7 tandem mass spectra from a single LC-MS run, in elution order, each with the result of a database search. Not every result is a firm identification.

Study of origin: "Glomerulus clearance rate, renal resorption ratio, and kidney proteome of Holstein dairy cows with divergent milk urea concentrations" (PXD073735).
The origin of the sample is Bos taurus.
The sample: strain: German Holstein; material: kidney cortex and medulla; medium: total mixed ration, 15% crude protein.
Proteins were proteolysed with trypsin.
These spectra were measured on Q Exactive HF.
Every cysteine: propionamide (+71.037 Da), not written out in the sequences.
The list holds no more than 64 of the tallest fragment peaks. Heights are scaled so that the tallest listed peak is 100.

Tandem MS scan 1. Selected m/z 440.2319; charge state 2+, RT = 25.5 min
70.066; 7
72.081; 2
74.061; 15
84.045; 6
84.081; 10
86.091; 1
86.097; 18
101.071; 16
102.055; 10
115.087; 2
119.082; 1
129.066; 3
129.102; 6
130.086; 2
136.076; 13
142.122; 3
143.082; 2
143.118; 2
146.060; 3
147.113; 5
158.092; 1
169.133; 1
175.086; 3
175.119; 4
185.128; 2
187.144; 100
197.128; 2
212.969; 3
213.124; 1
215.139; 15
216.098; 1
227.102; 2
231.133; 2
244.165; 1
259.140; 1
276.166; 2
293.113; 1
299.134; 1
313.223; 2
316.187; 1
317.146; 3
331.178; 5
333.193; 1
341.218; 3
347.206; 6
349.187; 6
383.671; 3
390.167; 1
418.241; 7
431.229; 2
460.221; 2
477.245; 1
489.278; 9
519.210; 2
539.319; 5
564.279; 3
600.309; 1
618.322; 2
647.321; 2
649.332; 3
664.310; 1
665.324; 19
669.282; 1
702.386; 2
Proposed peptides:
* TITSQW[+15.9949]K: likely
Fragment matches:
70.066; 7 [n/a]
72.081; 2 [n/a]
74.061; 15 [a1]
84.045; 6 [imm Q-NH3]
84.081; 10 [imm K-NH3]
86.091; 1 [n/a]
86.097; 18 [imm L/I]
101.071; 16 [imm Q]
102.055; 10 [n/a]
115.087; 2 [n/a]
119.082; 1 [n/a]
129.066; 3 [n/a]
129.102; 6 [y1-H2O]
130.086; 2 [y1-NH3]
136.076; 13 [n/a]
142.122; 3 [n/a]
143.082; 2 [n/a]
143.118; 2 [n/a]
146.060; 3 [n/a]
147.113; 5 [y1]
158.092; 1 [n/a]
169.133; 1 [n/a]
175.086; 3 [n/a]
175.119; 4 [n/a]
185.128; 2 [n/a]
187.144; 100 [a2]
197.128; 2 [b2-H2O]
212.969; 3 [n/a]
213.124; 1 [n/a]
215.139; 15 [b2]
216.098; 1 [int(SQ)]
227.102; 2 [n/a]
231.133; 2 [n/a]
244.165; 1 [n/a]
259.140; 1 [n/a]
276.166; 2 [n/a]
293.113; 1 [n/a]
299.134; 1 [int(TSQ-H2O)]
313.223; 2 [n/a]
316.187; 1 [b3]
317.146; 3 [int(TSQ)]
331.178; 5 [y2-H2O]
333.193; 1 [n/a]
341.218; 3 [n/a]
347.206; 6 [n/a]
349.187; 6 [y2]
383.671; 3 [n/a]
390.167; 1 [n/a]
418.241; 7 [n/a]
431.229; 2 [precursor-H2O++]
460.221; 2 [y3-NH3]
477.245; 1 [y3]
489.278; 9 [n/a]
519.210; 2 [n/a]
539.319; 5 [n/a]
564.279; 3 [y4]
600.309; 1 [n/a]
618.322; 2 [n/a]
647.321; 2 [n/a]
649.332; 3 [n/a]
664.310; 1 [n/a]
665.324; 19 [y5]
669.282; 1 [n/a]
702.386; 2 [n/a]

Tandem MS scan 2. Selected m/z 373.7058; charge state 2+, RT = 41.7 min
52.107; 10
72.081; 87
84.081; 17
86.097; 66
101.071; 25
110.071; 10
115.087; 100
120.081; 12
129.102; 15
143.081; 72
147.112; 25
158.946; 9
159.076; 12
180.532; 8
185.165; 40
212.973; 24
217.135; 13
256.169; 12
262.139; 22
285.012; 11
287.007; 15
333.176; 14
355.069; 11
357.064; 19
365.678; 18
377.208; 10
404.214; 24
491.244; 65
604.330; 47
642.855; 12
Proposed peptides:
* AALST[-18.0106]SSK: possible
* AALSTS[-18.0106]SK: unlikely
* AALSTSS[-18.0106]K: unlikely
* AALENTK: unlikely
Fragment matches (best match):
52.107; 10 [n/a]
72.081; 87 [n/a]
84.081; 17 [imm K-NH3]
86.097; 66 [imm L/I]
101.071; 25 [n/a]
110.071; 10 [n/a]
115.087; 100 [a2]
120.081; 12 [n/a]
129.102; 15 [y1-H2O]
143.081; 72 [b2]
147.112; 25 [y1]
158.946; 9 [n/a]
159.076; 12 [n/a]
180.532; 8 [n/a]
185.165; 40 [n/a]
212.973; 24 [n/a]
217.135; 13 [n/a]
256.169; 12 [b3]
262.139; 22 [n/a]
285.012; 11 [n/a]
287.007; 15 [n/a]
333.176; 14 [n/a]
355.069; 11 [n/a]
357.064; 19 [n/a]
365.678; 18 [n/a]
377.208; 10 [n/a]
404.214; 24 [y4]
491.244; 65 [y5]
604.330; 47 [y6]
642.855; 12 [n/a]

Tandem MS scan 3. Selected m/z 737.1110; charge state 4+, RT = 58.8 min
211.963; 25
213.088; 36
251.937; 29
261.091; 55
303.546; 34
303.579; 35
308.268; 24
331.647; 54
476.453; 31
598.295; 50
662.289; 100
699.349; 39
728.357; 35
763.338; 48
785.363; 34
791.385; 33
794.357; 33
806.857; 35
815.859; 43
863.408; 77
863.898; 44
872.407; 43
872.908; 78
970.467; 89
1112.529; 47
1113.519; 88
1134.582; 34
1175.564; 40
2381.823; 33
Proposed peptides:
* KPENLTADDFSSSHTLPVIQTPDM[+15.9949]QR at M+2: possible
Fragment matches:
211.963; 25 [n/a]
213.088; 36 [n/a]
251.937; 29 [n/a]
261.091; 55 [n/a]
303.546; 34 [n/a]
303.579; 35 [n/a]
308.268; 24 [n/a]
331.647; 54 [y5++]
476.453; 31 [n/a]
598.295; 50 [n/a]
662.289; 100 [y5]
699.349; 39 [y12-NH3++]
728.357; 35 [n/a]
763.338; 48 [y6]
785.363; 34 [n/a]
791.385; 33 [n/a]
794.357; 33 [n/a]
806.857; 35 [b15-H2O++]
815.859; 43 [b15++]
863.408; 77 [b16-H2O++]
863.898; 44 [b16-NH3++]
872.407; 43 [b16++]
872.908; 78 [b16++ iso1]
970.467; 89 [b18++]
1112.529; 47 [n/a]
1113.519; 88 [b10-H2O]
1134.582; 34 [n/a]
1175.564; 40 [n/a]
2381.823; 33 [n/a]

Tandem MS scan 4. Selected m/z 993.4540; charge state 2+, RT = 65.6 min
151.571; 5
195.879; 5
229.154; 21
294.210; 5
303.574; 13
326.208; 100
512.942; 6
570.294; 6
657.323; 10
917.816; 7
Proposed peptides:
* ENSPEALAETASESPM[+15.9949]PPL: possible
Fragment matches:
151.571; 5 [n/a]
195.879; 5 [n/a]
229.154; 21 [y2]
294.210; 5 [n/a]
303.574; 13 [n/a]
326.208; 100 [y3]
512.942; 6 [n/a]
570.294; 6 [y5]
657.323; 10 [y6]
917.816; 7 [n/a]

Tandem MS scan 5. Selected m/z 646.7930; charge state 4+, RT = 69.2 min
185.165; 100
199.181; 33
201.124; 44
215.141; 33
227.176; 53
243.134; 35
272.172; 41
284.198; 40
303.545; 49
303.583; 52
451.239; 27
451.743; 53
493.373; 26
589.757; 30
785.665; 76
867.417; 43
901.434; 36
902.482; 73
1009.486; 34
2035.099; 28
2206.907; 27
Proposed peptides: unknown

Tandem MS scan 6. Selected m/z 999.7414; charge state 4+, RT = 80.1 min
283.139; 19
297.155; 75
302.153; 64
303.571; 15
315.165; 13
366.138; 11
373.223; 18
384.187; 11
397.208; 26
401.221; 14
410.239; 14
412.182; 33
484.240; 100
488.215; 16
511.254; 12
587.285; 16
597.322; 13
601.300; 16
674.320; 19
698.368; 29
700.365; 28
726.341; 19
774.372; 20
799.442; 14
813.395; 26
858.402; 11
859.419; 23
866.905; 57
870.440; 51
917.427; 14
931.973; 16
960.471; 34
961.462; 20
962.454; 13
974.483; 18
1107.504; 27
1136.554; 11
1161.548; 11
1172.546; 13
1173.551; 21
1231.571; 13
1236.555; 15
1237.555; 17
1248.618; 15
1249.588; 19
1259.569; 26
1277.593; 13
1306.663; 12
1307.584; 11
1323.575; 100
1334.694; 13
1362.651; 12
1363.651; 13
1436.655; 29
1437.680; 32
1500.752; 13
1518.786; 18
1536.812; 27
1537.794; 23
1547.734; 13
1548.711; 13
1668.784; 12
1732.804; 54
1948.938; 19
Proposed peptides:
* VMAVDALVTSHPLTTPANEVNTPAQISEM[+15.9949]FDTISYSK at M+2: probable
* VMAVDALVTSHPLTTPANEVN[+0.9840]TPAQISEM[+15.9949]FDTISYSK at M+1: unlikely
* VMAVDALVTSHPLTTPAN[+0.9840]EVNTPAQISEM[+15.9949]FDTISYSK at M+1: unlikely
Matched intensity: 67%
Bond coverage: 21 of 36
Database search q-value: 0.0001
From protein: Aminopeptidase N (ANPEP, P79098)
Location: 440-476
Protein's organism: Bos taurus
Fragment matches (best match):
283.139; 19 [int(PAN)]
297.155; 75 [int(PAQ)]
302.153; 64 [b3]
303.571; 15 [n/a]
315.165; 13 [int(VNT)]
366.138; 11 [n/a]
373.223; 18 [a4]
384.187; 11 [int(TPAN)]
397.208; 26 [y3]
401.221; 14 [b4]
410.239; 14 [int(PAQI)]
412.182; 33 [int(PANE)]
484.240; 100 [y4]
488.215; 16 [n/a]
511.254; 12 [n/a]
587.285; 16 [b6]
597.322; 13 [y5]
601.300; 16 [n/a]
674.320; 19 [n/a]
698.368; 29 [y6]
700.365; 28 [b7]
726.341; 19 [n/a]
774.372; 20 [n/a]
799.442; 14 [b8]
813.395; 26 [y7]
858.402; 11 [y15-NH3++]
859.419; 23 [n/a]
866.905; 57 [y15++]
870.440; 51 [n/a]
917.427; 14 [y16++]
931.973; 16 [n/a]
960.471; 34 [y8]
961.462; 20 [n/a]
962.454; 13 [n/a]
974.483; 18 [b19++]
1107.504; 27 [y9]
1136.554; 11 [y31+++]
1161.548; 11 [n/a]
1172.546; 13 [y21-NH3++]
1173.551; 21 [n/a]
1231.571; 13 [n/a]
1236.555; 15 [y10]
1237.555; 17 [y10 iso1]
1248.618; 15 [n/a]
1249.588; 19 [n/a]
1259.569; 26 [y11-CH4SO]
1277.593; 13 [n/a]
1306.663; 12 [n/a]
1307.584; 11 [n/a]
1323.575; 100 [y11]
1334.694; 13 [b13]
1362.651; 12 [n/a]
1363.651; 13 [n/a]
1436.655; 29 [y12]
1437.680; 32 [n/a]
1500.752; 13 [n/a]
1518.786; 18 [b15-H2O]
1536.812; 27 [b15]
1537.794; 23 [n/a]
1547.734; 13 [y28++]
1548.711; 13 [n/a]
1668.784; 12 [n/a]
1732.804; 54 [y15]
1948.938; 19 [n/a]

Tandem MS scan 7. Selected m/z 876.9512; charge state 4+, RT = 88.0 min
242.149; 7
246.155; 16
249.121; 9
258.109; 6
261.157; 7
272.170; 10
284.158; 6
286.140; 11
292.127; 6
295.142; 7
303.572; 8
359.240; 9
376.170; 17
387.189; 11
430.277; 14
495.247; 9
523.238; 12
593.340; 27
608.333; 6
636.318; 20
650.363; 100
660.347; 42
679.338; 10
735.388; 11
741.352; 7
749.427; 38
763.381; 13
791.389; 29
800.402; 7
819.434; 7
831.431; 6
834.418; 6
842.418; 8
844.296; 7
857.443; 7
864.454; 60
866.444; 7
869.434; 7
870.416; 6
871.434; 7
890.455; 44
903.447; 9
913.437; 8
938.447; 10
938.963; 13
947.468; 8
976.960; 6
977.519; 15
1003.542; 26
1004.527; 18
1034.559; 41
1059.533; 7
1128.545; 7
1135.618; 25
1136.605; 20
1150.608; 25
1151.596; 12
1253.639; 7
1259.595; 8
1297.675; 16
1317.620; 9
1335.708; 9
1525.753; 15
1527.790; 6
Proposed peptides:
* FTGPLYYANKDFFLQSLYSLTGLDVGYAIAR at M+1: probable
Matched intensity: 46%
Bond coverage: 16 of 30
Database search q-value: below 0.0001
From protein: Solute carrier family 26 member 1 (SLC26A1, A0A3Q1M3P2)
Location: 686-716
Protein's organism: Bos taurus
Fragment matches:
242.149; 7 [int(LQ)]
246.155; 16 [y2]
249.121; 9 [b2]
258.109; 6 [n/a]
261.157; 7 [int(FL)]
272.170; 10 [n/a]
284.158; 6 [n/a]
286.140; 11 [int(GLD)]
292.127; 6 [int(GYA)]
295.142; 7 [int(FF)]
303.572; 8 [n/a]
359.240; 9 [y3]
376.170; 17 [n/a]
387.189; 11 [int(TGLD)]
430.277; 14 [y4]
495.247; 9 [n/a]
523.238; 12 [n/a]
593.340; 27 [y5]
608.333; 6 [n/a]
636.318; 20 [n/a]
650.363; 100 [y6]
660.347; 42 [n/a]
679.338; 10 [b6]
735.388; 11 [n/a]
741.352; 7 [n/a]
749.427; 38 [y7]
763.381; 13 [n/a]
791.389; 29 [n/a]
800.402; 7 [n/a]
819.434; 7 [n/a]
831.431; 6 [n/a]
834.418; 6 [n/a]
842.418; 8 [b7]
844.296; 7 [n/a]
857.443; 7 [n/a]
864.454; 60 [y8]
866.444; 7 [n/a]
869.434; 7 [n/a]
870.416; 6 [n/a]
871.434; 7 [n/a]
890.455; 44 [n/a]
903.447; 9 [b15++]
913.437; 8 [b8]
938.447; 10 [b16-NH3++]
938.963; 13 [n/a]
947.468; 8 [n/a]
976.960; 6 [n/a]
977.519; 15 [n/a]
1003.542; 26 [n/a]
1004.527; 18 [n/a]
1034.559; 41 [y10]
1059.533; 7 [n/a]
1128.545; 7 [b19++]
1135.618; 25 [y11]
1136.605; 20 [n/a]
1150.608; 25 [n/a]
1151.596; 12 [n/a]
1253.639; 7 [n/a]
1259.595; 8 [n/a]
1297.675; 16 [n/a]
1317.620; 9 [n/a]
1335.708; 9 [y13]
1525.753; 15 [n/a]
1527.790; 6 [n/a]